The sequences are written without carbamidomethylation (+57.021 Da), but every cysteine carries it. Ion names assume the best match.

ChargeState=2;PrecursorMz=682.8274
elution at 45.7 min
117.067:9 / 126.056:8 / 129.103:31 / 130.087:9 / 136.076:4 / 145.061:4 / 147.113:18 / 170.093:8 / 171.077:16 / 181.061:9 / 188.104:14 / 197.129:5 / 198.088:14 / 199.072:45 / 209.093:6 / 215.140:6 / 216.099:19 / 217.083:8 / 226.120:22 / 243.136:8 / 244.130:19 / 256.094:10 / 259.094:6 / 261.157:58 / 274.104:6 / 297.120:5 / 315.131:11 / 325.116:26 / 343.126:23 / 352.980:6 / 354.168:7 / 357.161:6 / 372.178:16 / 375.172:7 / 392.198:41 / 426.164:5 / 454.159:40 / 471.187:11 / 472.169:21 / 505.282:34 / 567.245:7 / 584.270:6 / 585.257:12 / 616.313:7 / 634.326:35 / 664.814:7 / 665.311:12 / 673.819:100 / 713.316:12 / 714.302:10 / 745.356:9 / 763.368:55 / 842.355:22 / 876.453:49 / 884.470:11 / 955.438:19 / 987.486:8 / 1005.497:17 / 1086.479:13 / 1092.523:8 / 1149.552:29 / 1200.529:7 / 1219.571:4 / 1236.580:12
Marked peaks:
147.11: y1 +K
261.16: y2 +N
392.20: y3 +M
505.28: y4 +L
634.33: y5 +E
763.37: y6 +E
876.45: y7 +L
1005.50: y8 +E
1092.52: y9 +S
1149.55: y10 +G
1236.58: y11 +S
216.10: b2 +QS
129.10: y1-H2O
130.09: y1-NH3
244.13: y2-NH3
375.17: y3-NH3
616.31: y5-H2O
745.36: y6-H2O
987.49: y8-H2O
198.09: b2-H2O
199.07: b2-NH3
256.09: b3-NH3
343.13: b4-NH3
471.19: b5-H2O
472.17: b5-NH3
584.27: b6-H2O
585.26: b6-NH3
713.32: b7-H2O
714.30: b7-NH3
842.36: b8-H2O
955.44: b9-H2O
1086.48: b10-H2O
1200.53: b11-H2O
188.10: a2
673.82: parent-H2O²⁺
117.07: int SG-CO
145.06: int SG
215.14: int EL-CO
217.08: int SE
243.14: int EL
259.09: int EE
274.10: int GSE
354.17: int ELE-H2O
372.18: int ELE
Candidate peptides: {"QSGSELEELMNK": "confident"}
Chemical formula: C55H93N15O23S
Calculated mass: 1363.6289 Da
Matched intensity: 80%
Bond coverage: 11 of 11
Source protein: Epidermal growth factor receptor kinase substrate 8-like protein 2 (EPS8L2, Q9H6S3)

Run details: Sample organism: Homo sapiens. Frag. method: HCD.